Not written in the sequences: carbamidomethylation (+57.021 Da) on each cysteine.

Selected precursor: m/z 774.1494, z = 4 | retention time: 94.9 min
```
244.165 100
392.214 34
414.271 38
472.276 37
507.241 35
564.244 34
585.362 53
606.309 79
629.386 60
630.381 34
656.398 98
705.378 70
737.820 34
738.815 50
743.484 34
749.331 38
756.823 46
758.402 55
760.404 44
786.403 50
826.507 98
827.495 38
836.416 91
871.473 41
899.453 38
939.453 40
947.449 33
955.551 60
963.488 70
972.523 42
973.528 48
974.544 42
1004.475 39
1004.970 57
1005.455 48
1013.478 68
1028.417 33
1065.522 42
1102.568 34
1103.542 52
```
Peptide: EQSHM(+15.99)DLGNVLLDKVTNDLEGLALVEPK (0.90)
Modifications: oxidation on M5 | Monoisotopic mass: 3092.5700 Da | Matched intensity: 37% | Bonds covered: 10 of 27 | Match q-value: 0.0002 | Protein match: Translation initiation factor IF-3 (Esi_0070_0072, D8LS76) | Residues: 244-271 | Species: Ectocarpus siliculosus | Order taken from the database: E1-H4, M5-N9, L11-D18, G21-L22, V25-E26, P27-K28
Matched peaks:
244.165: y2 +PK
472.276: y4 +VE
585.362: y5 +L
656.398: y6 +A
826.507: y8 +GL
955.551: y9 +E
871.473: y24+++
1028.417: b9
564.244: b10++ +V
1013.478: b18++
947.449: b17-NH3++
1004.475: b18-H2O++
1004.970: b18-NH3++
Likely co-fragmented peptide: EALMTTVHAMTATQMVVDGTSK (3+, m/z 774.71): y4 392.214, y5 507.241, y6 606.309, y7 705.378, y8 836.416, y10 1065.522

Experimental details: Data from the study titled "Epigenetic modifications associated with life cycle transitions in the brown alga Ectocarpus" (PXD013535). The specimen is from Ectocarpus siliculosus. Sample conditions: strain: Ec32; material: histones from isolated nuclei; extract: acid-extracted histones, SDS-PAGE gel band, protease digest. Digested with trypsin. Acquisition details: instrument Q Exactive HF-X, fragmentation HCD.